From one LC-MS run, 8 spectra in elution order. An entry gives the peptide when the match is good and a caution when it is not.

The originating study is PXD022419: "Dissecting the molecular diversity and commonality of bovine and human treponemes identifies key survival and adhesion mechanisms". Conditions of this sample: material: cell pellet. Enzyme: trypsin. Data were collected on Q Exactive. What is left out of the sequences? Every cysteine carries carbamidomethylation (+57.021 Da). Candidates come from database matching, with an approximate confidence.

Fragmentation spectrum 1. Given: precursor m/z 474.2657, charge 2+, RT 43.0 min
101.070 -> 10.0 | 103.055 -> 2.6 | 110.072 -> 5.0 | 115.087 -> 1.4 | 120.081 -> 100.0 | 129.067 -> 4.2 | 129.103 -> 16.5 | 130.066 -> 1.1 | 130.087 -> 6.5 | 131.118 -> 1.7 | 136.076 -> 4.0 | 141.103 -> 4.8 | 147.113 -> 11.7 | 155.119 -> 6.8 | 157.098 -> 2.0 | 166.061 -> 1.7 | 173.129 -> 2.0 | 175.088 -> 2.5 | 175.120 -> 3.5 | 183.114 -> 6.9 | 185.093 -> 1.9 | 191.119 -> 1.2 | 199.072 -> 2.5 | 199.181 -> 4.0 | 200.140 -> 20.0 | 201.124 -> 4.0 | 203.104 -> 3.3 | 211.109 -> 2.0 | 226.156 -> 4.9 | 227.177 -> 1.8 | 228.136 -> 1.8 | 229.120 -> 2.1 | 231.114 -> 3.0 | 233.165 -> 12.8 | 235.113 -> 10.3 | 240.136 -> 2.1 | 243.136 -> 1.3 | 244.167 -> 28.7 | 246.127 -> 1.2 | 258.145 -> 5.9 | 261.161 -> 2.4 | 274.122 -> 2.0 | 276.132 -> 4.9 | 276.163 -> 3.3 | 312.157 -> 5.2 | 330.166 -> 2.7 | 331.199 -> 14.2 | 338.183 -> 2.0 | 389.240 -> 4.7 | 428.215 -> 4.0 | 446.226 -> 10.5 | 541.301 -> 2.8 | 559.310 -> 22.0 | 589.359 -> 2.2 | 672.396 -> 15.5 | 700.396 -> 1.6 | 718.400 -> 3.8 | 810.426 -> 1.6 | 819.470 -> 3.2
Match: GAFLIDSPK (0.99)
Modified residues: none; Error: +4.7 ppm; Explained intensity: 69%; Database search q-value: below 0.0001; Order not shown by the fragments: G1-A2
Labelled peaks: 147.113: y1; 244.167: y2; 331.199: y3; 446.226: y4; 559.310: y5; 672.396: y6; 819.470: y7; 129.067: b2; 276.132: b3; 129.103: y1-H2O; 130.087: y1-NH3; 226.156: y2-H2O; 428.215: y4-H2O; 541.301: y5-H2O; 101.070: a2; 157.098: SP-CO internal; 185.093: SP internal; 199.181: LI-CO internal; 201.124: ID-CO internal; 227.177: LI internal; 229.120: ID internal; 233.165: FL-CO internal; 261.161: FL internal; 120.081: imm. F

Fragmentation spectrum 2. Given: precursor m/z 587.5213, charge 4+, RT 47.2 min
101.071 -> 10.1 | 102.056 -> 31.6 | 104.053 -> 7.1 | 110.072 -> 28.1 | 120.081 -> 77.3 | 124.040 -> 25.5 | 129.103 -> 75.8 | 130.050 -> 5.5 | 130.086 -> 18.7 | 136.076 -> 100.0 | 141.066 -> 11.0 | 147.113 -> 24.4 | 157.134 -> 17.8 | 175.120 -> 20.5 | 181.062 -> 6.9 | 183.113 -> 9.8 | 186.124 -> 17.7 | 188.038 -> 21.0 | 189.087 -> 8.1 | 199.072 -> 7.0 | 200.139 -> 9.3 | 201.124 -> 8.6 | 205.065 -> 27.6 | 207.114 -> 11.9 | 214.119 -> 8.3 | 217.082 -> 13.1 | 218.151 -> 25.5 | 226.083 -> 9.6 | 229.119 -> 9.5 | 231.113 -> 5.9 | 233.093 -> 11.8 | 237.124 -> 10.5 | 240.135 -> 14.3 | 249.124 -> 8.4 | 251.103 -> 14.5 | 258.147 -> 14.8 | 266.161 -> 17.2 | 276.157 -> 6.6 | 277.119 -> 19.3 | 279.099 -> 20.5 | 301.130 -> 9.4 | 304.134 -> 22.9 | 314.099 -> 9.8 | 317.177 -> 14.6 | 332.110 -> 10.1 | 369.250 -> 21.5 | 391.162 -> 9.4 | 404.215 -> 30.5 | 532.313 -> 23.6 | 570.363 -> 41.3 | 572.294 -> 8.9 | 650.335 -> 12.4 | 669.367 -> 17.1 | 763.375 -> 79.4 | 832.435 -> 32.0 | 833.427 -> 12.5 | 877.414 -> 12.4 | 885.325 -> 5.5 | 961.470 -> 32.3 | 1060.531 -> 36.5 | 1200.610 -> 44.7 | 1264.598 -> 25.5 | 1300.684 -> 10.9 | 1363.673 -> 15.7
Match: YDSEFENVVGM[Oxidation]VEYHKGEAK (0.99)
Modified residues: oxidation on M11; Error: +3.7 ppm; Explained intensity: 69%; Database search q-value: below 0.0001; Order not shown by the fragments: Y1-D2, S3-N7, G10-M11, G17-E18
Labelled peaks: 147.113: y1; 218.151: y2; 404.215: y4; 532.313: y5; 669.367: y6; 832.435: y7; 961.470: y8; 1060.531: y9; 1264.598: y11; 1363.673: y12; 279.099: b2; 885.325: b7; 129.103: y1-H2O; 130.086: y1-NH3; 200.139: y2-H2O; 201.124: y2-NH3; 258.147: y5-NH3²⁺; 1200.610: y11-CH4SO; 251.103: a2; 186.124: KG internal; 189.087: SE-CO internal; 199.072: SE-H2O internal; 205.065: GM[Oxidation] internal; 214.119: NV internal; 217.082: SE internal; 229.119: VE internal; 249.124: EF-CO internal; 266.161: HK internal; 277.119: EF internal; 301.130: YH internal; 304.134: VGM[Oxidation] internal; 314.099: DSE-H2O internal; 332.110: DSE internal; 391.162: FEN internal; 102.056: imm. E; 104.053: imm. M; 110.072: imm. H; 120.081: imm. F; 136.076: imm. Y

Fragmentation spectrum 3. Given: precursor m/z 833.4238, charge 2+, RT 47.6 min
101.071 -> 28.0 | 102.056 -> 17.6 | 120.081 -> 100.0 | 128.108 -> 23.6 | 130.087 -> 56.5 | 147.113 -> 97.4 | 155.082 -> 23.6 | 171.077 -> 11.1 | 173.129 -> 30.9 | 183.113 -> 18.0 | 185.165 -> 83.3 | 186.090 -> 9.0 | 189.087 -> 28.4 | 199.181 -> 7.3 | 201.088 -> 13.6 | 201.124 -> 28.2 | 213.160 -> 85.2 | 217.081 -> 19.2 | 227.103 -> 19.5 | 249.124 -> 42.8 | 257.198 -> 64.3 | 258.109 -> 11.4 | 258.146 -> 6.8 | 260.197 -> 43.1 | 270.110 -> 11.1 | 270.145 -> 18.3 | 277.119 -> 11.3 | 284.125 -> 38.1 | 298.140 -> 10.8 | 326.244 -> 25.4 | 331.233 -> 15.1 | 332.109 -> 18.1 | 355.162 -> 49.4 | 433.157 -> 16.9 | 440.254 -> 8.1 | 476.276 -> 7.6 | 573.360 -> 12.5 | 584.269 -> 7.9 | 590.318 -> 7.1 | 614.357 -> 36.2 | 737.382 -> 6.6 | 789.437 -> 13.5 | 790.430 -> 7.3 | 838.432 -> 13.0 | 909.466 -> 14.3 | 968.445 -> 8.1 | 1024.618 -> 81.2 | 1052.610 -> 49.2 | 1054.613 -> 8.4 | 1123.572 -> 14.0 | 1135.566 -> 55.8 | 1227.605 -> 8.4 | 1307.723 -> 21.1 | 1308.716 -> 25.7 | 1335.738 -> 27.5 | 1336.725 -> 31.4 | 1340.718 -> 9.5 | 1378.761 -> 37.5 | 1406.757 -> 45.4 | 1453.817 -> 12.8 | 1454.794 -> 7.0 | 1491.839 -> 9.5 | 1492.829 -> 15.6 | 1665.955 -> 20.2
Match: FEQGTSNLSEAEILK (0.90)
Modified residues: none; Error: +4.4 ppm; Explained intensity: 25%; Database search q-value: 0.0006; Order not shown by the fragments: F1-E2, Q3-L8, S9-E10, A11-I13
Labelled peaks: 147.113: y1; 260.197: y2; 573.360: y5; 789.437: y7; 277.119: b2; 130.087: y1-NH3; 249.124: a2; 101.071: imm. Q; 102.056: imm. E; 120.081: imm. F
Probable co-eluting peptide: VTSEDPEATFNSLEK (2+), giving 201.124: b2; 476.276: y4; 590.318: y5; 737.382: y6; 838.432: y7; 909.466: y8; 1135.566: y10

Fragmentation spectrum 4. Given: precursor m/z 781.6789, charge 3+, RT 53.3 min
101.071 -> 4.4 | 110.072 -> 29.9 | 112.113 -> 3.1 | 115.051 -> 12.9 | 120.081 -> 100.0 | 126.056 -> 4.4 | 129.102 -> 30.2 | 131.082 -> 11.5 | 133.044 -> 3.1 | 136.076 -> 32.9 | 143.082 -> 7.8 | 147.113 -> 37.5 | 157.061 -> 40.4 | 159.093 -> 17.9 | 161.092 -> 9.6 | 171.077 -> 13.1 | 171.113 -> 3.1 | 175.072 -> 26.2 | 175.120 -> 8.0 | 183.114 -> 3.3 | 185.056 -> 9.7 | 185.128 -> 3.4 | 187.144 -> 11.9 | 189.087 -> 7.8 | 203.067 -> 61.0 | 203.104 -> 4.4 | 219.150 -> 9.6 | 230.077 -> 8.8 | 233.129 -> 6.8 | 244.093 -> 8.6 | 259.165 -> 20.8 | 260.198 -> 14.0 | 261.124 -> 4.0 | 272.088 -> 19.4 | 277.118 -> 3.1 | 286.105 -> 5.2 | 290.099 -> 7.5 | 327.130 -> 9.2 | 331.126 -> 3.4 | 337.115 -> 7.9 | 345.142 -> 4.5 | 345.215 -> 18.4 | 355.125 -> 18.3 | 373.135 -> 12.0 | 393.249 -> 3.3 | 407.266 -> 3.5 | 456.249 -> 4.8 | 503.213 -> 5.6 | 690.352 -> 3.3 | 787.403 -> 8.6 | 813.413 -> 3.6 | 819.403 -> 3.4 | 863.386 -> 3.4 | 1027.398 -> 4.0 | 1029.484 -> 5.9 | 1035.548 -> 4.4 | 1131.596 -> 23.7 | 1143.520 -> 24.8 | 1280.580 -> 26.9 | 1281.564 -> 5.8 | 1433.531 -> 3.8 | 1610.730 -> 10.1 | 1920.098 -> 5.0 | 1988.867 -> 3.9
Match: SDSTLNDSGWHNTDYENFIK (0.99)
Modified residues: none; Error: +2.6 ppm; Explained intensity: 63%; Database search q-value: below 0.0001; Order not shown by the fragments: S1-D2, T4-N6, S8-W10, T13-D14, Y15-N17
Labelled peaks: 147.113: y1; 260.198: y2; 407.266: y3; 813.413: y6; 1029.484: y8; 1143.520: y9; 1280.580: y10; 1610.730: y13; 863.386: y14²⁺; 203.067: b2; 290.099: b3; 129.102: y1-H2O; 185.056: b2-H2O; 272.088: b3-H2O; 373.135: b4-H2O; 175.072: a2; 161.092: ST-CO internal; 171.077: ST-H2O internal; 189.087: ST internal; 230.077: ND internal; 244.093: EN internal; 331.126: NTD internal; 110.072: imm. H; 120.081: imm. F; 136.076: imm. Y; 159.093: imm. W

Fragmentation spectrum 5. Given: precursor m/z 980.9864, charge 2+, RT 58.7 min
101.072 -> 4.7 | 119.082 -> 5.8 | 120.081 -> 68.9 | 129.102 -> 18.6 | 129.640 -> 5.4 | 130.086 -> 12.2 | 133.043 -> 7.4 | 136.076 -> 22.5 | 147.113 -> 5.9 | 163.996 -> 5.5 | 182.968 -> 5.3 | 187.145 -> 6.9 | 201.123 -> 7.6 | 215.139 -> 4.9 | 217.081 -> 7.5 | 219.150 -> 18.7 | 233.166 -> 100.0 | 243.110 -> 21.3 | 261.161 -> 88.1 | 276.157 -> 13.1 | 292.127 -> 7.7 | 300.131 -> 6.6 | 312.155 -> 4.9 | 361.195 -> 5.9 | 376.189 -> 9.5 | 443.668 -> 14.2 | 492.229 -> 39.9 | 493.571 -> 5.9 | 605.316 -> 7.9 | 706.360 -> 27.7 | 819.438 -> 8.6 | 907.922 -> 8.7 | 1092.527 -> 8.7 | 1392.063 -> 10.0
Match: LFVETCTQYLTLSEEK (0.90)
Modified residues: only the fixed ones; Error: +4.2 ppm; Explained intensity: 77%; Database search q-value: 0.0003; Order not shown by the fragments: L1-F2, V3-Y9, S13-E14
Labelled peaks: 147.113: y1; 276.157: y2; 492.229: y4; 605.316: y5; 706.360: y6; 819.438: y7; 261.161: b2; 129.102: y1-H2O; 130.086: y1-NH3; 233.166: a2; 187.145: LT-CO internal; 201.123: LS internal; 215.139: LT internal; 217.081: SE internal; 376.189: FVE internal; 101.072: imm. Q; 120.081: imm. F; 133.043: imm. C(cam); 136.076: imm. Y

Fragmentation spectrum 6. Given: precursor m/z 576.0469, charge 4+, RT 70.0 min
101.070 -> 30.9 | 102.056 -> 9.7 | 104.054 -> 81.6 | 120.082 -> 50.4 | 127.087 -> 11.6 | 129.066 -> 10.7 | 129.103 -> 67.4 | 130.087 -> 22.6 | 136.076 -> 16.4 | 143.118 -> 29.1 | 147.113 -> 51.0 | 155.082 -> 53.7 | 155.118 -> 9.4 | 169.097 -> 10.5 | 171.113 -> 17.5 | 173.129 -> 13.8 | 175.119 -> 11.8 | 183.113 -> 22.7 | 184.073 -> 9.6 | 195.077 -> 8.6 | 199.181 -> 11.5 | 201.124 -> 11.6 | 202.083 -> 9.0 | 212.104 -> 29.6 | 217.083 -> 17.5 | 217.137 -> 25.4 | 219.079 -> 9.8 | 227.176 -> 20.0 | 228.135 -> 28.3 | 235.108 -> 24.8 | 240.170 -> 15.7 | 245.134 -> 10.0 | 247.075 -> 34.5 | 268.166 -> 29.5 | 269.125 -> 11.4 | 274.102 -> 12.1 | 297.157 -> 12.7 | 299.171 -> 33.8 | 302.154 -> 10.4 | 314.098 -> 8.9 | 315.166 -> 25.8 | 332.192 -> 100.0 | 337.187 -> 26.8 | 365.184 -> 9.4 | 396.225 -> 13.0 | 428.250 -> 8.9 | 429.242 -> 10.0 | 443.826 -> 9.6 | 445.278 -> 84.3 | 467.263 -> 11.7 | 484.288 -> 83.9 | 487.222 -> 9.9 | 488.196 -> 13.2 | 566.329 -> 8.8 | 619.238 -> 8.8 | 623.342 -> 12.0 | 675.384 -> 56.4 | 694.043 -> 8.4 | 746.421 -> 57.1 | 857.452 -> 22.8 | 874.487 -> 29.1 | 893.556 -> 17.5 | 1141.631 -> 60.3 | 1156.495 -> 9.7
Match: MDSEGVNSLLNPGIQAVMIGQK (0.90)
Modified residues: none; Error: +3.5 ppm; Explained intensity: 73%; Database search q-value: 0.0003; Order not shown by the fragments: M1-D2, S3-V6, N7-N11, P12-I14, V17-M18, G20-Q21
Labelled peaks: 147.113: y1; 332.192: y3; 445.278: y4; 675.384: y6; 746.421: y7; 874.487: y8; 1141.631: y11; 247.075: b2; 619.238: b6; 129.103: y1-H2O; 130.087: y1-NH3; 315.166: y3-NH3; 428.250: y4-NH3; 857.452: y8-NH3; 219.079: a2; 127.087: PG-CO internal; 143.118: GI-CO internal; 155.082: PG internal; 171.113: GI internal; 173.129: SL-CO internal; 183.113: SL-H2O internal; 184.073: NS-H2O internal; 199.181: LL-CO internal; 201.124: SL internal; 202.083: NS internal; 212.104: NP internal; 217.083: SE internal; 227.176: LL internal; 228.135: LN internal; 268.166: PGI internal; 269.125: NPG internal; 274.102: SEG internal; 299.171: GIQ internal; 302.154: AVM internal; 396.225: PGIQ internal; 467.263: PGIQA internal; 566.329: PGIQAV internal; 101.070: imm. Q; 102.056: imm. E; 104.054: imm. M

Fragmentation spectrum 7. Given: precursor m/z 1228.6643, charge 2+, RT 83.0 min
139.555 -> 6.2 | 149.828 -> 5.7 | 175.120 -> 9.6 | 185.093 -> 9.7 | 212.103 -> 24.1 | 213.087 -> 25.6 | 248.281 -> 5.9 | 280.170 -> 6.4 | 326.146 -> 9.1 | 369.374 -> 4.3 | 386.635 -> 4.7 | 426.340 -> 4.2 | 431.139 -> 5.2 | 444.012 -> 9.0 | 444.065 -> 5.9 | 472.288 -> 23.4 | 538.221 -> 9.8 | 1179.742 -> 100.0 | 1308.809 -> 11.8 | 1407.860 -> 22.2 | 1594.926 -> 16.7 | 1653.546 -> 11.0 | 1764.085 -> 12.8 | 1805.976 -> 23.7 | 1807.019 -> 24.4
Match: LPDPNNPDWVEPGIILTIPSLR (0.60)
Labelled peaks: 175.120: y1; 472.288: y4; 1179.742: y11; 1308.809: y12; 1407.860: y13; 185.093: PS internal; 212.103: PN internal; 213.087: PD internal; 326.146: PNN internal

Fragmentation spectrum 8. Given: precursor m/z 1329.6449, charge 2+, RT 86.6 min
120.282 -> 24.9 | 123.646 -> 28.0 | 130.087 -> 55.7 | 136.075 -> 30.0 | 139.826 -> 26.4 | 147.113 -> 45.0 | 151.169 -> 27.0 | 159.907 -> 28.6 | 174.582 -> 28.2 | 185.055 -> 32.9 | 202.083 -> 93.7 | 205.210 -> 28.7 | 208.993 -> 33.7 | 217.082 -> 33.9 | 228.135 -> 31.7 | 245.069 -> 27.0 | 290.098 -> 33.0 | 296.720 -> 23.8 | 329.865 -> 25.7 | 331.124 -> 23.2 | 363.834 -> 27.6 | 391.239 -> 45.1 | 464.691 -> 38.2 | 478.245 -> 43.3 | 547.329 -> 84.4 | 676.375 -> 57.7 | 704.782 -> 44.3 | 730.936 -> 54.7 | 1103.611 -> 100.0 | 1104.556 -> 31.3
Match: NSESDSMITVEQAYLNSIEGVMIK (0.90)
Modified residues: none; Error: +7.1 ppm; Explained intensity: 55%; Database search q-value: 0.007; Order not shown by the fragments: N1-S2, S4-Y14, L15-I18, G20-V21, M22-I23
Labelled peaks: 147.113: y1; 391.239: y3; 547.329: y5; 676.375: y6; 1103.611: y10; 202.083: b2; 331.124: b3; 130.087: y1-NH3; 185.055: b2-NH3; 217.082: SE internal; 228.135: LN internal; 290.098: SDS internal; 136.075: imm. Y